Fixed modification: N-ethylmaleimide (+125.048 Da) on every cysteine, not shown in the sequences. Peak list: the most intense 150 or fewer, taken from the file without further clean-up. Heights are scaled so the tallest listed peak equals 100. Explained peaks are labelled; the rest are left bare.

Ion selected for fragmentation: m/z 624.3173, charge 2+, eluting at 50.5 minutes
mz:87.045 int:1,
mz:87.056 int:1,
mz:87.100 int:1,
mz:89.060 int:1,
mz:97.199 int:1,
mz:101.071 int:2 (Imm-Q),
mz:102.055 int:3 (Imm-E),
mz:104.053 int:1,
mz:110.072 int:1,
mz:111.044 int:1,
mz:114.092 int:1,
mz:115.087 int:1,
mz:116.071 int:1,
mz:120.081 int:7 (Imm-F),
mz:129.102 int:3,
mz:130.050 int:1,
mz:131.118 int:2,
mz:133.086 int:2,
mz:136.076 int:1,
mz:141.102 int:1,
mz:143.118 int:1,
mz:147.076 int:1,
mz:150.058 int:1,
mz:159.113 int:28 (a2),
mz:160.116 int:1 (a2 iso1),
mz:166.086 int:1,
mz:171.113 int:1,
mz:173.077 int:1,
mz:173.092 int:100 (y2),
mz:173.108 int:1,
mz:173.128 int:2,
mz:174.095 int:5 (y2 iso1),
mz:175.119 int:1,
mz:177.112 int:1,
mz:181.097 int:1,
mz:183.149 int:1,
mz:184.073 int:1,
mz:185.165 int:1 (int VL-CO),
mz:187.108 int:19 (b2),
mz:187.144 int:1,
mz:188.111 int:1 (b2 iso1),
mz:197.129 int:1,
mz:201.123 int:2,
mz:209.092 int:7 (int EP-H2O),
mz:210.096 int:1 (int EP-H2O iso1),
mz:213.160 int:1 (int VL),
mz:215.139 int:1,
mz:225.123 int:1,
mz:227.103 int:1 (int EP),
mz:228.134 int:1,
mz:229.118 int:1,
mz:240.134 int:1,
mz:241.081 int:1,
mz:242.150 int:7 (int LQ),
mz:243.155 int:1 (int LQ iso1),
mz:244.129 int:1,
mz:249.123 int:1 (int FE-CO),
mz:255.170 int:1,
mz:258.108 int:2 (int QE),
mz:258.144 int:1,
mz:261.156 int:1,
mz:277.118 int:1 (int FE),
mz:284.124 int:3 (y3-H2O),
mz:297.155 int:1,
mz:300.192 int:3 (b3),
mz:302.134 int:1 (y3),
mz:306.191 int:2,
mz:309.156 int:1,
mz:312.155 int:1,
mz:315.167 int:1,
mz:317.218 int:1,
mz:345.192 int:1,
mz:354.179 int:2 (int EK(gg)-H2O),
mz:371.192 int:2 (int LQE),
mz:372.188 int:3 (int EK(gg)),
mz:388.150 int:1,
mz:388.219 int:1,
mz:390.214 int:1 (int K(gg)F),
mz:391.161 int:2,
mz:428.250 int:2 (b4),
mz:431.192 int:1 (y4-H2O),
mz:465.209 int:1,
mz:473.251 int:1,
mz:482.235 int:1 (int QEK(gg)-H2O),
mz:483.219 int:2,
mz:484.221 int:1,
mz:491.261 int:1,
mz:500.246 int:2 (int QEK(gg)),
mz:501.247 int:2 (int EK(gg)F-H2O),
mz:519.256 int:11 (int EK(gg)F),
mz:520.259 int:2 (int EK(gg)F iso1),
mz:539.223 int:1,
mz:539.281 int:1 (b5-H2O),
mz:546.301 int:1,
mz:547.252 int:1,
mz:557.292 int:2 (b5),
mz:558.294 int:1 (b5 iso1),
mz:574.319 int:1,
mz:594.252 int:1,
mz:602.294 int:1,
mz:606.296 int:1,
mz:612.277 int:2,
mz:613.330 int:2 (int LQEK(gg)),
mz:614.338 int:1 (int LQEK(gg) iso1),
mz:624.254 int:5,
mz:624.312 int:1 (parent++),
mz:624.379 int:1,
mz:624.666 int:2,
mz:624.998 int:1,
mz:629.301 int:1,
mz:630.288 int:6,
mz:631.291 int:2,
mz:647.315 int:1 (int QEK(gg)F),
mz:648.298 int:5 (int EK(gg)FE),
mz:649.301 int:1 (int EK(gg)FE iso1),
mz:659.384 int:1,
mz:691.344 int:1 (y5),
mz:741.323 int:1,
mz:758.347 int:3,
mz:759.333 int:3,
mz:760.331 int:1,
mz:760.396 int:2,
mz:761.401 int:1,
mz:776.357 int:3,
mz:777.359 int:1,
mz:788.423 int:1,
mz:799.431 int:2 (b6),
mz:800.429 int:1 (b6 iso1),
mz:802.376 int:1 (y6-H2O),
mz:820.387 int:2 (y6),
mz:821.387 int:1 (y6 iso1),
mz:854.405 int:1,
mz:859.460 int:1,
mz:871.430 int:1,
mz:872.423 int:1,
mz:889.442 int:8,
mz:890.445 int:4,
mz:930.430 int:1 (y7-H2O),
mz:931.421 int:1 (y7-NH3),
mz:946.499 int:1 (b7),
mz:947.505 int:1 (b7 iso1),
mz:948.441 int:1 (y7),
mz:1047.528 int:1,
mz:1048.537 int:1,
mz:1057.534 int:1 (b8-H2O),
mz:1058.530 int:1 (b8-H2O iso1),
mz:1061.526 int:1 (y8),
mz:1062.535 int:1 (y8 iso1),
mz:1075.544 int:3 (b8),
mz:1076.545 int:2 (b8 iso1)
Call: SVLQEK(gg)FEPG - 99%
Modified residues: a diglycine remnant of ubiquitin on K6; Calculated monoisotopic mass: 1246.6194 Da; Mass error: +0.5 ppm; Backbone bonds with an ion: 7 of 9; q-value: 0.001; Organism: Caenorhabditis elegans; Measured neutral mass: 1246.620 Da; Cleavage: one end was not made by the enzyme; Order taken from the database: S1-V2, P9-G10

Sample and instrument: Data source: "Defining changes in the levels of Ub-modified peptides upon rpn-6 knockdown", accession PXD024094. Source species: Caenorhabditis elegans. Recorded for this sample: material: whole worms; genotype: wild type; time: day 5 of adulthood; extract: diGly (K-ε-GG) peptide enrichment; treatment: rpn-6 RNAi. Digestion was done with trypsin. The measurements used Q Exactive HF as the mass spectrometer and HCD for fragmentation.